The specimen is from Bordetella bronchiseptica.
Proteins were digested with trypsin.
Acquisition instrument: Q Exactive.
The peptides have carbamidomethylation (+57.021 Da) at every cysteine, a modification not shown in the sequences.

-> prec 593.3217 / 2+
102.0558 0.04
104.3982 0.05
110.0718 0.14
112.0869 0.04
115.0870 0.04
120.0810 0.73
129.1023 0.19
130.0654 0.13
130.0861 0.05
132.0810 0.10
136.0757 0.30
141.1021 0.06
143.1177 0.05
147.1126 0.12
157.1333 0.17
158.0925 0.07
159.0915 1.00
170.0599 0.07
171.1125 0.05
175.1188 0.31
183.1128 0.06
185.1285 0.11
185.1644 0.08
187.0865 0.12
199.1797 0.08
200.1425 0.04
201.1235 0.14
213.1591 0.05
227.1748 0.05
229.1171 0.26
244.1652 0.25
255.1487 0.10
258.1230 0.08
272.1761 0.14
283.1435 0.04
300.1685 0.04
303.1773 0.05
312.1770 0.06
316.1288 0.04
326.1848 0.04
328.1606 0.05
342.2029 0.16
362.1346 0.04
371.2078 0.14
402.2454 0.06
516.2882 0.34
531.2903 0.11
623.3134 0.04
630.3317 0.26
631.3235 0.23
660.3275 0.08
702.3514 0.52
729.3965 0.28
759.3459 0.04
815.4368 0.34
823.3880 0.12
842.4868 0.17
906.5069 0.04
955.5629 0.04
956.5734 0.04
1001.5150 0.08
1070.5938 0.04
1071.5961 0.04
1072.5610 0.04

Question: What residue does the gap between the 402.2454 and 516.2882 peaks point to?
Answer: The gap amounts to 114.0428; the matching residue is asparagine (N) at residue mass 114.0429.

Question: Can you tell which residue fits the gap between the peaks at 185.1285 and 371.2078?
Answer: Gap of 186.0793 observed, consistent with residue mass 186.0793 for tryptophan (W).

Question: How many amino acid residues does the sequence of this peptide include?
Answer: 11 residues.

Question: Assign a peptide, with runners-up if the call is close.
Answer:
#1 LAWLADNGAVR, very strong

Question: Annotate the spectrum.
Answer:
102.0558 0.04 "?"
104.3982 0.05 "?"
110.0718 0.14 "?"
112.0869 0.04 "immonium R-NH3"
115.0870 0.04 "?"
120.0810 0.73 "?"
129.1023 0.19 "?"
130.0654 0.13 "?"
130.0861 0.05 "?"
132.0810 0.10 "?"
136.0757 0.30 "?"
141.1021 0.06 "?"
143.1177 0.05 "?"
147.1126 0.12 "?"
157.1333 0.17 "a2"
158.0925 0.07 "y1-NH3"
159.0915 1.00 "immonium W"
170.0599 0.07 "?"
171.1125 0.05 "?"
175.1188 0.31 "y1"
183.1128 0.06 "?"
185.1285 0.11 "b2"
185.1644 0.08 "?"
187.0865 0.12 "?"
199.1797 0.08 "?"
200.1425 0.04 "?"
201.1235 0.14 "?"
213.1591 0.05 "?"
227.1748 0.05 "?"
229.1171 0.26 "?"
244.1652 0.25 "?"
255.1487 0.10 "?"
258.1230 0.08 "?"
272.1761 0.14 "?"
283.1435 0.04 "?"
300.1685 0.04 "?"
303.1773 0.05 "?"
312.1770 0.06 "?"
316.1288 0.04 "?"
326.1848 0.04 "?"
328.1606 0.05 "?"
342.2029 0.16 "?"
362.1346 0.04 "?"
371.2078 0.14 "b3"
402.2454 0.06 "y4"
516.2882 0.34 "y5"
531.2903 0.11 "?"
623.3134 0.04 "?"
630.3317 0.26 "?"
631.3235 0.23 "?"
660.3275 0.08 "?"
702.3514 0.52 "y7"
729.3965 0.28 "?"
759.3459 0.04 "?"
815.4368 0.34 "y8"
823.3880 0.12 "?"
842.4868 0.17 "?"
906.5069 0.04 "?"
955.5629 0.04 "?"
956.5734 0.04 "?"
1001.5150 0.08 "y9"
1070.5938 0.04 "?"
1071.5961 0.04 "?"
1072.5610 0.04 "y10"
Apparently also in the isolation window: LDILVNNVGAR, 2+, precursor 592.34. Ions: b2 at 229.1171, y3 at 303.1773, b3 at 342.2029, y6 at 630.3317, y7 at 729.3965, y8 at 842.4868, y9 at 955.5629, y10 at 1070.5938